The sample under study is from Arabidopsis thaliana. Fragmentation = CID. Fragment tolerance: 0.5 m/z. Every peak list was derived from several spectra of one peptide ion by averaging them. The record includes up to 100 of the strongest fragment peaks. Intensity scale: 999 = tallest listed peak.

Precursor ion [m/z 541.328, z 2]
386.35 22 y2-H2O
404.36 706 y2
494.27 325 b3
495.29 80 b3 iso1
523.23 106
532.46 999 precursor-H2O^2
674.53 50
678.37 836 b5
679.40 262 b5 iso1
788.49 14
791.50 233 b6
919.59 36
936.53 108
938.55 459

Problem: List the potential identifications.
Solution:
1. (+144.10)-DFSLALK(+144.10) (high, 90%)

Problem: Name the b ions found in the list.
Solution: b3, b5 and b6.